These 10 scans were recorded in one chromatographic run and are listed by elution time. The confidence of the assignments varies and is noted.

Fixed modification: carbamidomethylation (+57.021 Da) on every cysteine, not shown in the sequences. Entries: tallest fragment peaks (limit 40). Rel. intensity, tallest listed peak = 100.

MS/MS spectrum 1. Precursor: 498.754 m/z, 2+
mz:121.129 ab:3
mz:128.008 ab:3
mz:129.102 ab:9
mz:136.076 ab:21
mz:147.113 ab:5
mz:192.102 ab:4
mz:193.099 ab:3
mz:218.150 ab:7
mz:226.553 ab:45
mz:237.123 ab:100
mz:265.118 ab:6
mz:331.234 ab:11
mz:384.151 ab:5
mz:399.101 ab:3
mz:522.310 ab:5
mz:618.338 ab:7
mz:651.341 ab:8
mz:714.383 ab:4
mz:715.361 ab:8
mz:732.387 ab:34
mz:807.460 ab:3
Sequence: TYNGTELAK
Probability correct: 0.99
Matched intensity: 72%
Species: Fervidobacterium pennivorans
Order not fixed by the main ion series: T1-Y2, G4-E6
Annotated peaks: 147.113 y1, 218.150 y2, 331.234 y3, 618.338 y6, 732.387 y7, 265.118 b2, 129.102 y1-H2O, 714.383 y7-H2O, 715.361 y7-NH3, 237.123 a2, 136.076 imm. Y

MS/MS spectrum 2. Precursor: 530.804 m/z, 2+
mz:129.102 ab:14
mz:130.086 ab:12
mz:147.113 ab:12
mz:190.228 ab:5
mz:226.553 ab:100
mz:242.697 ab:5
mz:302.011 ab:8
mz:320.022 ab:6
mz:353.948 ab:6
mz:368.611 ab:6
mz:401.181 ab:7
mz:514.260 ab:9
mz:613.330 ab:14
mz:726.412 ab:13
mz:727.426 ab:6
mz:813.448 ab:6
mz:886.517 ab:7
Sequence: REDLVISTK
Probability correct: 0.99
Matched intensity: 37%
Species: Fervidobacterium pennivorans
Order not fixed by the main ion series: R1-D3
Annotated peaks: 147.113 y1, 401.181 b3, 514.260 b4, 613.330 b5, 726.412 b6, 813.448 b7, 129.102 y1-H2O, 130.086 y1-NH3

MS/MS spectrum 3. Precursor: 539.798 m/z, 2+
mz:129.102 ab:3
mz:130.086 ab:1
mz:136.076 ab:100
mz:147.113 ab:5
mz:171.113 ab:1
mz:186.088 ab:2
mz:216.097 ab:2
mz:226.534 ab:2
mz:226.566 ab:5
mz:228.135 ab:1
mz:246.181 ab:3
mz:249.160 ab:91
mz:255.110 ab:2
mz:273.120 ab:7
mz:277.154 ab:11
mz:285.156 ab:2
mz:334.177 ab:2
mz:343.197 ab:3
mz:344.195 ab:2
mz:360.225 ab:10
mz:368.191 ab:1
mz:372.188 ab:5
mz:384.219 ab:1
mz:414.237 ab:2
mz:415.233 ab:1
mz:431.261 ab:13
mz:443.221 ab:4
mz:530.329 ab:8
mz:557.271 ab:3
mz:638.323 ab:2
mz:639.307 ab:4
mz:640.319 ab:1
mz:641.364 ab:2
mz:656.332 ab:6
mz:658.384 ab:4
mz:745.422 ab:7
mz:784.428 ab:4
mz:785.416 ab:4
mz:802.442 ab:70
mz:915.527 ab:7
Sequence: YIGSQVANVK
Probability correct: 0.99
Matched intensity: 92%
Order not fixed by the main ion series: none
Annotated peaks: 147.113 y1, 246.181 y2, 360.225 y3, 431.261 y4, 530.329 y5, 658.384 y6, 745.422 y7, 802.442 y8, 915.527 y9, 277.154 b2, 334.177 b3, 129.102 y1-H2O, 130.086 y1-NH3, 343.197 y3-NH3, 414.237 y4-NH3, 641.364 y6-NH3, 784.428 y8-H2O, 785.416 y8-NH3, 249.160 a2, 171.113 int IG, 186.088 int AN, 216.097 int SQ, 228.135 int QV, 255.110 int GSQ-H2O, 273.120 int GSQ, 285.156 int VAN, 372.188 int GSQV, 136.076 imm. Y

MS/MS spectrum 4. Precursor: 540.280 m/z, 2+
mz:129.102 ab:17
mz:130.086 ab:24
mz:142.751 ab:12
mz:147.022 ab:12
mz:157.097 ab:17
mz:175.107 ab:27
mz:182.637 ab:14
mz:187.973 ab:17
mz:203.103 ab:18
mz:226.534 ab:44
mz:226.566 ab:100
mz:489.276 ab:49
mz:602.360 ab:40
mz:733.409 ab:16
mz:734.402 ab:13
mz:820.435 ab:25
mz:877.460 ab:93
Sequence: TTGSMIGGSLR
Probability correct: 0.99
Matched intensity: 50%
Species: Fervidobacterium pennivorans
Order not fixed by the main ion series: G7-R11
Annotated peaks: 489.276 y5, 602.360 y6, 733.409 y7, 820.435 y8, 877.460 y9, 203.103 b2, 175.107 a2

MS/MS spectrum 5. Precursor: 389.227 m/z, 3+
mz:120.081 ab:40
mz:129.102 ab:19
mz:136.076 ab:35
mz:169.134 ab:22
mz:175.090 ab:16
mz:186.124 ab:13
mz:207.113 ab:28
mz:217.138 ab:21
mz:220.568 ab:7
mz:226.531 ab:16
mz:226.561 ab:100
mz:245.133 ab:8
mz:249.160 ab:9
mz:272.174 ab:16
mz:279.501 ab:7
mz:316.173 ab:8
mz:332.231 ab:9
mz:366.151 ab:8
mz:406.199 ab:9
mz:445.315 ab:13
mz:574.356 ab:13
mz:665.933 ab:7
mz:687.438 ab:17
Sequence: IMAYIEIGKK
Probability correct: 0.99
Matched intensity: 37%
Species: Fervidobacterium pennivorans
Order not fixed by the main ion series: I1-M2, G8-K10
Annotated peaks: 332.231 y3, 445.315 y4, 574.356 y5, 687.438 y6, 245.133 b2, 316.173 b3, 129.102 y1-H2O, 217.138 a2, 366.151 int MAY, 406.199 int YIE, 136.076 imm. Y

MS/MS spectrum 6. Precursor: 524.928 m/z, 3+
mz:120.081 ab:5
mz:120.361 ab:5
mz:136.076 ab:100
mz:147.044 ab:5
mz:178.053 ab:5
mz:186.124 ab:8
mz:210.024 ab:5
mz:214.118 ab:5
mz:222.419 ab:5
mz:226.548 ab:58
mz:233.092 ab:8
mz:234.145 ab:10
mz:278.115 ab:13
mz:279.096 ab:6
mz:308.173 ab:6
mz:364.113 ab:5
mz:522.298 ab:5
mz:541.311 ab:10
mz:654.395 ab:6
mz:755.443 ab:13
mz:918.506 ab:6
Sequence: YNVDYYTLGHISK
Probability correct: 0.99
Matched intensity: 63%
Species: Fervidobacterium pennivorans
Order not fixed by the main ion series: Y1-N2, V3-Y5, G9-I11, S12-K13
Annotated peaks: 234.145 y2, 541.311 y5, 654.395 y6, 755.443 y7, 918.506 y8, 278.115 b2, 186.124 int NV-CO, 214.118 int NV, 279.096 int DY, 308.173 int LGH, 136.076 imm. Y

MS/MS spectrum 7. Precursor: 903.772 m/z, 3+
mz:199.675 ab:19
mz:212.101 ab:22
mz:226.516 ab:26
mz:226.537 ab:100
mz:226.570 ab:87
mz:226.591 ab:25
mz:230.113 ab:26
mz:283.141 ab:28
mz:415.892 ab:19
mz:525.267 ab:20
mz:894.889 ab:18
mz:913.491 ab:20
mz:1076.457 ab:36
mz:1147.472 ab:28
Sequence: TQITELQVPNAPGNVAGSYEDYSQK
Probability correct: 0.60
Competing matches: none of these, probability 0.40
Annotated peaks: 525.267 y4, 1076.457 y9, 1147.472 y10, 230.113 b2, 913.491 b8, 212.101 b2-H2O, 283.141 int PNA

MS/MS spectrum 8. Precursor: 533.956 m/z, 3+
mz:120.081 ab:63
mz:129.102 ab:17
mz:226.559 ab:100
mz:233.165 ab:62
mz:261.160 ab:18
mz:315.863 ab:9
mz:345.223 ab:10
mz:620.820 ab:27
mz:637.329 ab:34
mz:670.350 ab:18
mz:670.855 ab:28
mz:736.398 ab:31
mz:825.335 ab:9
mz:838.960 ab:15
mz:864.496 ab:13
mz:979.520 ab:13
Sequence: FIVGGFDKVYEIGR
Probability correct: 0.99
Matched intensity: 68%
Species: Fervidobacterium pennivorans
Order not fixed by the main ion series: F1-I2, G4-F6, Y10-E11, I12-R14
Annotated peaks: 345.223 y3, 637.329 y5, 736.398 y6, 864.496 y7, 979.520 y8, 620.820 y11^2+, 670.350 y12^2+, 261.160 b2, 233.165 a2, 120.081 imm. F, 670.855 y12^2+ iso1

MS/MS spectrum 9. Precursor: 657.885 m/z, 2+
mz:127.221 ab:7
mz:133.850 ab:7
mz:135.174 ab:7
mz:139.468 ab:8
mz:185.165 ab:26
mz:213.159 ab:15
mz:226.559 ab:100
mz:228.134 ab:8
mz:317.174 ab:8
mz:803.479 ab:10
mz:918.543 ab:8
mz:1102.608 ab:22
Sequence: VLVIKTEEVER
Probability correct: 0.60
Competing matches: none of these, probability 0.40
Annotated peaks: 1102.608 y9, 213.159 b2, 185.165 a2

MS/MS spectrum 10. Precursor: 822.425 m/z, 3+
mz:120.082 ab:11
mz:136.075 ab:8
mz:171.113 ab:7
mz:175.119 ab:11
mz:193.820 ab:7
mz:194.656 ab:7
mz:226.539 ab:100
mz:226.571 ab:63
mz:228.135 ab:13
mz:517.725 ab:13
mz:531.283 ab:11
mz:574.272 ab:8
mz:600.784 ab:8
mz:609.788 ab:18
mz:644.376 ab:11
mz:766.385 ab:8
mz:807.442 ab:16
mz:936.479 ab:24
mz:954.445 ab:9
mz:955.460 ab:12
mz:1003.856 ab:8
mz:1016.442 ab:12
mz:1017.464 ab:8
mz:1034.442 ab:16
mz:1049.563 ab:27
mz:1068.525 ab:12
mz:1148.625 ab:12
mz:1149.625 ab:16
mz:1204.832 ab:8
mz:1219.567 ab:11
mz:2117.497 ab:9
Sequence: AM(ox)LEKGDADSIAVVLEYLDQLR
Probability correct: 0.90
Matched intensity: 42%
Species: Fervidobacterium pennivorans
Order not fixed by the main ion series: A1-S10, D19-L21
Annotated peaks: 175.119 y1, 531.283 y4, 644.376 y5, 807.442 y6, 936.479 y7, 1049.563 y8, 1148.625 y9, 1034.442 b10, 517.725 b10^2+, 574.272 b11^2+, 609.788 b12^2+, 1016.442 b10-H2O, 600.784 b12-H2O^2+, 136.075 imm. Y, 1149.625 y9 iso1

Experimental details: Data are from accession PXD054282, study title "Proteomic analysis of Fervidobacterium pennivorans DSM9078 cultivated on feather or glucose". The biological material was derived from Fervidobacterium pennivorans DSM 9078. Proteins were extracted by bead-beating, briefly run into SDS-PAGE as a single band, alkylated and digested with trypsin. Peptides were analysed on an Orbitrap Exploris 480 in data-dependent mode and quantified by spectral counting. Sample conditions: strain: DSM 9078; genome: CP003260. The peptides come from proteins digested with trypsin. MS/MS acquired on Orbitrap Exploris 480.